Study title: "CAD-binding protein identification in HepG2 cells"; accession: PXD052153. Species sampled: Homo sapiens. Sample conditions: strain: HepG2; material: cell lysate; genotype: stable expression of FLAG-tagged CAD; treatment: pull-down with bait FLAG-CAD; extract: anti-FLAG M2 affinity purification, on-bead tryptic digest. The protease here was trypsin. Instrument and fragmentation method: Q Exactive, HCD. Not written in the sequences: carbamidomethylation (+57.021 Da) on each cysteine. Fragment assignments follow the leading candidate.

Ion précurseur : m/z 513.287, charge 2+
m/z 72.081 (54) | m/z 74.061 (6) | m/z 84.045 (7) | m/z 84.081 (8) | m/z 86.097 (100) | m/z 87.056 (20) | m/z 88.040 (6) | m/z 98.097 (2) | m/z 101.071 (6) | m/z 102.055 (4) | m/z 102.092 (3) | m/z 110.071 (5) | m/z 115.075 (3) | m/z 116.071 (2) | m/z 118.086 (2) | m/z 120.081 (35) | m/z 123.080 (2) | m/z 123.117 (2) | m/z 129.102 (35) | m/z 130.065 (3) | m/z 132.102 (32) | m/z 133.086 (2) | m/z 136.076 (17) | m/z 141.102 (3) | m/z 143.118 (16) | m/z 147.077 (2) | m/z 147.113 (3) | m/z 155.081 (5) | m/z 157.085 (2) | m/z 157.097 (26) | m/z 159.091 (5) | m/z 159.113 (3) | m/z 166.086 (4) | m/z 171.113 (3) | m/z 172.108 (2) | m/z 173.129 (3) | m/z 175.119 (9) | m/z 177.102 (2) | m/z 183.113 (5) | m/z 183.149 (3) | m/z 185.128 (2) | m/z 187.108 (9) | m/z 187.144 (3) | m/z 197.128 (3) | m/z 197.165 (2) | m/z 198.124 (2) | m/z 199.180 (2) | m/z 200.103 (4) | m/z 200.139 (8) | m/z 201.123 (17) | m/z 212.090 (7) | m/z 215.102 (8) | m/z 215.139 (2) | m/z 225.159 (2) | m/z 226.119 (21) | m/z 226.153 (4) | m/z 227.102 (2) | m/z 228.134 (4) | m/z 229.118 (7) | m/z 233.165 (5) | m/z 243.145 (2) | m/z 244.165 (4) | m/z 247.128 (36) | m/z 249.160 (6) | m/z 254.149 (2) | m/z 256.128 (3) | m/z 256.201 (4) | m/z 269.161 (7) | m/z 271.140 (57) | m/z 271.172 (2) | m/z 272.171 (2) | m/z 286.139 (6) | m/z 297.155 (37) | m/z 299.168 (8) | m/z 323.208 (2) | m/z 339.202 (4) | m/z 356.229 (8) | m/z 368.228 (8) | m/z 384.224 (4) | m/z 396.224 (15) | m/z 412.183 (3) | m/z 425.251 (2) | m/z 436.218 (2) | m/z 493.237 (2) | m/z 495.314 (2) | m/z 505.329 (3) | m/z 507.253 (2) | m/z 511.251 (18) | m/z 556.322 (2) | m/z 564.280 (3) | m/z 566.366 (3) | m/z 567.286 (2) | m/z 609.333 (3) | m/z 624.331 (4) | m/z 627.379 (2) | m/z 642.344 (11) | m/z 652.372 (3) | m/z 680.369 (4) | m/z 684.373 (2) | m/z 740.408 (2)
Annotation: immonium V at 72.081 | immonium L/I at 86.097 | immonium N at 87.056 | immonium D at 88.040 | a_2+ at 129.102 | y_1+ at 132.102 | internal-AV-CO at 143.118 | internal-PG at 155.081 | b_2+ at 157.097 | internal-AV at 171.113 | internal-VD-CO at 187.108 | internal-GAA at 200.103 | internal-NL-CO at 200.139 | internal-VD at 215.102 | internal-PGA at 226.119 | internal-NL at 228.134 | y_2-H2O+ at 229.118 | a_3+ at 243.145 | y_2+ at 247.128 | b_3+ at 271.140 | internal-AVD at 286.139 | internal-PGAA at 297.155 | internal-GAAV at 299.168 | internal-LPGA at 339.202 | a_4+ at 356.229 | b_4+ at 384.224 | internal-PGAAV at 396.224 | internal-PGAAVD at 511.251 | b_7+ at 609.333 | y_7-H2O+ at 624.331 | y_7+ at 642.344 | a_8+ at 652.372 | b_8+ at 680.369
Rank 1: GVNLPGAAVDL [0.99]
Elemental formula: C45H76N12O15; Monoisotopic mass: 1024.5553 Da; Intensity explained: 67%; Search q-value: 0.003; Organism: Homo sapiens; Observed mass: 1024.559 Da